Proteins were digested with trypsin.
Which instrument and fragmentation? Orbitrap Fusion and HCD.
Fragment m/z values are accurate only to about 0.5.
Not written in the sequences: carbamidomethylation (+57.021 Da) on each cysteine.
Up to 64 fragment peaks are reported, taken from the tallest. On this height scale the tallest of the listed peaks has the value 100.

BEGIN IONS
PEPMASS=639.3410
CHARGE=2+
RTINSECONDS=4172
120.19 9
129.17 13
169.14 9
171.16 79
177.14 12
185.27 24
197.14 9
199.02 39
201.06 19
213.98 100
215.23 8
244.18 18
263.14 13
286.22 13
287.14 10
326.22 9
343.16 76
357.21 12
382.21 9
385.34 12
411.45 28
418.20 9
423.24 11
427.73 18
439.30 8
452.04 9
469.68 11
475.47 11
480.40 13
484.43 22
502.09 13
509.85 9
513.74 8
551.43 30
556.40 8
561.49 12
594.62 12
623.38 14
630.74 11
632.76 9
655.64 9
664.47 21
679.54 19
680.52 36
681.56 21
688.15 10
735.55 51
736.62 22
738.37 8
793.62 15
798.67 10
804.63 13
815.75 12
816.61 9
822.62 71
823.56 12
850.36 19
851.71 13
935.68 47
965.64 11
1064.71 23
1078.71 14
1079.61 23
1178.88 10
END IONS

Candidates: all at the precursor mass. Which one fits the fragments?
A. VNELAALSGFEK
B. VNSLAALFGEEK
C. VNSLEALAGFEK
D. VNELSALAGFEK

D

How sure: almost certain, 99%
Ion assignments:
423.24  y3
480.40  y4
551.43  y5
664.47  y6
735.55  y7
822.62  y8
935.68  y9
1064.71  y10
1178.88  y11
343.16  b3
798.67  b8
129.17  y1-H2O
197.14  b2-NH3
326.22  b3-NH3
439.30  b4-NH3
630.74  parent-H2O(2+)
120.19  immonium F
736.62  y7+i
823.56  y8+i